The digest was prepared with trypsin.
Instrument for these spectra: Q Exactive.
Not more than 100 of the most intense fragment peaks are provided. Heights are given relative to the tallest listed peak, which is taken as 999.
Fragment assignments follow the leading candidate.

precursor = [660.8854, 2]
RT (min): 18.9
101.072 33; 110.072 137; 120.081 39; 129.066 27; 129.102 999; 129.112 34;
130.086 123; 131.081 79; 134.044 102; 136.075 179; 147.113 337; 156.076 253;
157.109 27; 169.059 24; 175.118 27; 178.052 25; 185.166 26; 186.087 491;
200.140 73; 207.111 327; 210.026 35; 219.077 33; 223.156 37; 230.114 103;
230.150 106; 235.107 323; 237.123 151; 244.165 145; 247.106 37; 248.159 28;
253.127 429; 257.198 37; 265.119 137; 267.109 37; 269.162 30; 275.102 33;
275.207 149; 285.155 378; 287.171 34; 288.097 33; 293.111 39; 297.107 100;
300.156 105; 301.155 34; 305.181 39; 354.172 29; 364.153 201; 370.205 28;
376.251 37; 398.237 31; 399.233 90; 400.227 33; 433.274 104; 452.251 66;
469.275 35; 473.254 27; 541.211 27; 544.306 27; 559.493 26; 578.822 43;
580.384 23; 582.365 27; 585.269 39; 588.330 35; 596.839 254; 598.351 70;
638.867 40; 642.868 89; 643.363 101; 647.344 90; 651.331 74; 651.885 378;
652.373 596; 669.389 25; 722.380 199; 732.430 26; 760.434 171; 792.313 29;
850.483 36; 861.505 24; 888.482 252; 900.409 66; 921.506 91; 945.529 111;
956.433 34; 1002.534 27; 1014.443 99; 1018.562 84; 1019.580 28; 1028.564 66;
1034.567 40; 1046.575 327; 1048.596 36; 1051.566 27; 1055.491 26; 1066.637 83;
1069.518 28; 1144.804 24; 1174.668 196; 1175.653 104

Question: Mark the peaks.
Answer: y(1) +K at 147.113, y(2) +K at 275.207, y(3) +T at 376.251, y(4) +G at 433.274, y(9) at 1051.566, b(3) +RLE at 399.233, b(5) +TF at 647.344, b(6) +L at 760.434, b(7) +Q at 888.482, b(8) +G at 945.529, b(8)^2 at 473.254, b(9) +T at 1046.575, b(10) +K at 1174.668, y(1)-H2O at 129.102, y(1)-NH3 at 130.086, y(2)-H2O at 257.198, y(5)-NH3 at 544.306, y(9)-NH3 at 1034.567, b(9)-H2O at 1028.564, b(10)-H2O^2 at 578.822, a(1) at 129.112, a(9) at 1018.562, p-H2O^2 at 651.885, p-NH3^2 at 652.373, int GTK-H2O at 269.162, int GTK at 287.171, imm. Q at 101.072, imm. F at 120.081

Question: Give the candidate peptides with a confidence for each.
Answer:
- RLETFLQGTKK	almost certain, 99%

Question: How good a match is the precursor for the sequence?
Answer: The mass error is +0.1 ppm, as the calculated m/z is 660.8853.